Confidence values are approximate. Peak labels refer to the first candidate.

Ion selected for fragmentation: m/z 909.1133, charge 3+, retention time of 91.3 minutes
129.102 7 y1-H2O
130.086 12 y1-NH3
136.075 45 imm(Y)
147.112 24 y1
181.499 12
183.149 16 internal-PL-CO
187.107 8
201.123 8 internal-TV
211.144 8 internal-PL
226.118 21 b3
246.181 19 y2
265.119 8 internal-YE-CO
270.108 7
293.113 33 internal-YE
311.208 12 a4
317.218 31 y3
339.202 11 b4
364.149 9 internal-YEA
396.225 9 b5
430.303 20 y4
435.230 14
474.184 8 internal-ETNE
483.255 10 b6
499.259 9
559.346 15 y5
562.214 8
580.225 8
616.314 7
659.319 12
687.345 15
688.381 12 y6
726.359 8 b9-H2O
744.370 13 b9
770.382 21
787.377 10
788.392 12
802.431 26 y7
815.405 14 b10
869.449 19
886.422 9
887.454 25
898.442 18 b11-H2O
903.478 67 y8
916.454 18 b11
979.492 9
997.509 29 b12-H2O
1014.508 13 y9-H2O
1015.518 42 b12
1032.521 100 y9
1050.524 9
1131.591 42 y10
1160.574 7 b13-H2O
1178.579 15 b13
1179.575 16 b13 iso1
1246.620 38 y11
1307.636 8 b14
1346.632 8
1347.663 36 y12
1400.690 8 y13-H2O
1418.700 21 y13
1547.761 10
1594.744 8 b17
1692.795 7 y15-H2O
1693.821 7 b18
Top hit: GAPLGSGGFATVYEATDVETNEELAVK
Probability: 99%
Mods: none
Chemical formula: C119H185N29O44
Calculated mass: 2724.3130 Da
Explained intensity: 79%
Backbone bonds with an ion: 22 of 26
Protein match: Serine/threonine-protein kinase ROP18 (ROP18, Q2PAY2)

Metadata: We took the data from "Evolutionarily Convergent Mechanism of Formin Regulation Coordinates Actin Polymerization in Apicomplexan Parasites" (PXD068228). organism=Toxoplasma gondii ME49. Experimental condition: strain: ME49; extract: in-gel tryptic digest. The proteins had been digested by trypsin. Acquisition instrument: Orbitrap Eclipse.